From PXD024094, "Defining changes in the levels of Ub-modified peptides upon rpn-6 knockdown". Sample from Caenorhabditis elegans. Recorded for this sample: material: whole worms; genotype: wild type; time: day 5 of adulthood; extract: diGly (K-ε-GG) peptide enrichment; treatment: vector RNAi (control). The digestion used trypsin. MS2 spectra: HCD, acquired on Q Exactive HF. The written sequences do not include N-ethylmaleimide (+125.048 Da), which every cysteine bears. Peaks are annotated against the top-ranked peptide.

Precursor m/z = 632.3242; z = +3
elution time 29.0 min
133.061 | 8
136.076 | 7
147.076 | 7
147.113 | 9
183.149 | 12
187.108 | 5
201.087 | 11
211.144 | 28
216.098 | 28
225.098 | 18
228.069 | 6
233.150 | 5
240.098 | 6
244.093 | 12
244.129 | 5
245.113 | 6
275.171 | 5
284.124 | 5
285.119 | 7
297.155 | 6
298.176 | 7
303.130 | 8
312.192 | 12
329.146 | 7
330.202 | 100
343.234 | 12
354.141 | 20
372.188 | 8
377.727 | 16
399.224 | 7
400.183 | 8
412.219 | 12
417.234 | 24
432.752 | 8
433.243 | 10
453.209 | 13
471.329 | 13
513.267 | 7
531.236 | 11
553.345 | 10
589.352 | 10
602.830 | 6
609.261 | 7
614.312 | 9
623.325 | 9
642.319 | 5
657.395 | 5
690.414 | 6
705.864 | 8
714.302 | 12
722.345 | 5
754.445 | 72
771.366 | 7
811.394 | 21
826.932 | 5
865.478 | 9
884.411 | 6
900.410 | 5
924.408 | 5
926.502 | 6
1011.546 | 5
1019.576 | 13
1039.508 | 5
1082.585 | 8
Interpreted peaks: 147.113 is y1 | 343.234 is y3 | 471.329 is y4 | 657.395 is y6 | 754.445 is y7 | 377.727 is y7^2 | 1011.546 is y9 | 1082.585 is y10 | 705.864 is y13^2 | 826.932 is y14^2 | 714.302 is b5 | 884.411 is b7 | 865.478 is y8-NH3 | 432.752 is y8-H2O^2 | 433.243 is y8-NH3^2 | 284.124 is PAD internal | 297.155 is QPA internal | 329.146 is NDV internal | 400.183 is NDVA internal | 412.219 is PADK internal
Assignment: (ac)-AEK(gg)NDVAEQPADKPVK
Estimated confidence: almost certain
PTMs: acetylation on the N-terminus and a diglycine remnant of ubiquitin on K3
Molecular formula: C80H131N23O30
Mass error: +4.0 ppm
Intensity explained: 31%
Bond coverage: 10 of 15
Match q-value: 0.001
Source protein: CSD domain-containing protein (cey-1, O62213)
Protein positions: 2-17
Taxon: Caenorhabditis elegans
Measured neutral mass: 1893.951 Da
Order taken from the database: A1-E2, N4-D5, E8-Q9, A11-D12, P14-V15